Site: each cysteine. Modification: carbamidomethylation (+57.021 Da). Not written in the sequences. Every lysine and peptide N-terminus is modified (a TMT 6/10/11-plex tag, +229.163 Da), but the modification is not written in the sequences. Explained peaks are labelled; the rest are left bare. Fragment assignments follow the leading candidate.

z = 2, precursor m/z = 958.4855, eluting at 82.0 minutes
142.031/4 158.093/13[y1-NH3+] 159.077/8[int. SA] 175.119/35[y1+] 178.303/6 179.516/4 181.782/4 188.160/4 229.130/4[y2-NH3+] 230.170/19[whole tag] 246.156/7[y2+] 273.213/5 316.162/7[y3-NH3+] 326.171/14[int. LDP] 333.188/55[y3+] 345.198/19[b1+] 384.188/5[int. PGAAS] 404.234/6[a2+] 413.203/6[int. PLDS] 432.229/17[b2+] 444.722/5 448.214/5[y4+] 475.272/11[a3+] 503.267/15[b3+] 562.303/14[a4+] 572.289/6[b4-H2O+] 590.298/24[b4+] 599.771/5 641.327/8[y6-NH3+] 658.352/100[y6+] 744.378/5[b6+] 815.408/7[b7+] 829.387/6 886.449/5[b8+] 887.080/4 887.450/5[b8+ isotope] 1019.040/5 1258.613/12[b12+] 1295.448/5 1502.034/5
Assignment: DSASPGAASGLDPLDSAR
Certainty: confident, 99%
Molecular formula: C76[13C]4H131N22[15N]O31; Explained intensity: 87%; Protein: Potassium/sodium hyperpolarization-activated cyclic nucleotide-gated channel 2 (Hcn2, O88703); Taxon: Mus musculus; Order not shown by the fragments: P5-G6, S9-D12, P13-L14

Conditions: The analysed material came from Mus musculus. Recorded for this sample: material: spinal cord, Triton X-100 insoluble fraction; extract: 0.5% Triton X-100 insoluble fraction. Peptides were produced with trypsin as the protease. Spectrometer: Orbitrap Fusion Lumos.